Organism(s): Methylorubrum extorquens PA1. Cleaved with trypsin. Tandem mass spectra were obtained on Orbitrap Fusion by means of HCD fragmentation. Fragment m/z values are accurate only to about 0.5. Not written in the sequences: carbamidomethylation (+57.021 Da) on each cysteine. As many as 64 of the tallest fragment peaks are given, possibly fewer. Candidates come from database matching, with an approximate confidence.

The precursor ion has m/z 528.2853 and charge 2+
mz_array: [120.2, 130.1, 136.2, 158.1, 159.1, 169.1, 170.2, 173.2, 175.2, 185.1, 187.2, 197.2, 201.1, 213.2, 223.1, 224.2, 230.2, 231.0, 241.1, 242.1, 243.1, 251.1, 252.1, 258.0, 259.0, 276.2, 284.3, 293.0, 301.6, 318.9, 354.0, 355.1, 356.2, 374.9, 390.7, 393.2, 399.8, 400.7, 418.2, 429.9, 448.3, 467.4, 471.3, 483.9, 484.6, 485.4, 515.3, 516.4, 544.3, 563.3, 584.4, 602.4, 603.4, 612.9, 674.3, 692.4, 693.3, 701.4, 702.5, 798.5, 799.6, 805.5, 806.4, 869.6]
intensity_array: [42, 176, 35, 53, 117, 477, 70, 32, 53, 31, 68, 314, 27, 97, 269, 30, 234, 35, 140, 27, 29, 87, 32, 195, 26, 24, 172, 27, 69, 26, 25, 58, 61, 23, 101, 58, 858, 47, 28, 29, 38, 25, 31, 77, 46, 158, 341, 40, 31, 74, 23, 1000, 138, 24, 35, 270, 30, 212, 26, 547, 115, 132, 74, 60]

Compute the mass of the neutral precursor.
By the relation M = (m/z − 1.00728) × 2, M is 1054.556 Da.

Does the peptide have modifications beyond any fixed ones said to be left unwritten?
No, nothing to report.

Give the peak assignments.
[(602.4, "y(6)"), (399.8, "y(8) 2+"), (798.5, "y(8)"), (515.3, "y(5)"), (230.2, "a(2)"), (701.4, "y(7)"), (258.0, "b(2)"), (241.1, "b(2)-NH3"), (603.4, "y(6) isotope"), (799.6, "y(8) isotope"), (869.6, "y(9)"), (355.1, "b(3)"), (175.2, "y(1)"), (158.1, "y(1)-NH3"), (516.4, "y(5) isotope"), (418.2, "y(4)"), (702.5, "y(7) isotope"), (584.4, "y(6)-H2O")]

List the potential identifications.
  WAPVSPVSGR, 99%

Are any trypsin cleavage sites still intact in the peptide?
Zero.

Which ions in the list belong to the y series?
y1, y4, y5, y6, y7, y8 and y9.

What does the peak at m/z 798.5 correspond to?
m/z 798.5 = y(8); the last 8 residues (PVSPVSGR), charge 1+.